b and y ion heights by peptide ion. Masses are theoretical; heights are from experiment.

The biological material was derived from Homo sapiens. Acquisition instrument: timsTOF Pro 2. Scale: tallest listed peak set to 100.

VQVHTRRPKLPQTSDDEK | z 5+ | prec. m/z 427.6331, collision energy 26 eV
  228.134  53 b2
  276.155  100 y2
  391.182  92 y3
  506.209  56 y4
  593.241  89 y5
  608.375  15 b10²⁺
  694.289  37 y6
  720.931  43 b12²⁺
  721.410  56 b6

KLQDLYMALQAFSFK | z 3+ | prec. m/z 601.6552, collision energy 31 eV
  294.181  49 y2
  370.245  29 b3
  381.213  4 y3
  482.252  51 b8²⁺
  485.272  29 b4
  528.282  41 y4
  598.356  40 b5
  599.319  36 y5
  602.823  62 b10²⁺
  603.305  40 y10²⁺
  727.377  46 y6
  755.392  42 b13²⁺
  761.419  56 b6
  840.461  100 y7
  892.460  45 b7
  911.499  23 y8
  963.497  43 b8
  1042.539  4 y9
  1076.581  8 b9

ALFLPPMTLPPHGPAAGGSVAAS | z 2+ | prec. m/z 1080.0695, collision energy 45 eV
  332.197  100 b3
  445.281  27 b4
  542.334  34 b5
  548.267  78 y7
  871.475  20 b8
  984.559  20 b9
  1081.611  30 b10
  1175.580  14 y14
  1178.664  12 b11
  1540.834  40 b15

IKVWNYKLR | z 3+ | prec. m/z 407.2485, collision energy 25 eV
  440.245  58 y6²⁺
  489.780  100 y7²⁺
  527.334  31 b4
  553.827  75 y8²⁺
  579.361  32 y4
  879.484  37 y6

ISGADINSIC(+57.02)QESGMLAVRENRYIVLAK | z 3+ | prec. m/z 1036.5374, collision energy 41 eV
  444.209  100 b5
  557.293  63 b6
  671.336  51 b7
  871.452  28 b9
  1039.065  47 y18²⁺
  1066.509  66 b20²⁺
  1119.080  59 y19²⁺
  1159.541  57 b11
  1219.138  80 y21²⁺
  1276.160  37 y22²⁺
  1390.215  49 y24²⁺

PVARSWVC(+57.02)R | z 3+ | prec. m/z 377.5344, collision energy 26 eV
  335.150  41 y2
  432.219  42 y6²⁺
  434.218  22 y3
  467.737  49 y7²⁺
  511.299  23 b5
  517.272  100 y8²⁺
  620.297  36 y4
  697.378  23 b6
  707.329  57 y5
  934.468  12 y7

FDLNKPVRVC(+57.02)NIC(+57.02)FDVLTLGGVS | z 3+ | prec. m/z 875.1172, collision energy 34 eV
  205.118  61 y2
  262.140  76 y3
  432.245  73 y5
  533.293  54 y6
  646.377  48 y7
  715.377  80 b6
  808.905  52 b13²⁺
  939.953  29 b15²⁺
  989.487  14 b16²⁺
  1046.029  71 b17²⁺
  1067.561  52 y19²⁺
  1096.553  55 b18²⁺
  1124.583  68 y20²⁺
  1153.095  69 b19²⁺
  1181.606  74 b20²⁺
  1210.117  100 b21²⁺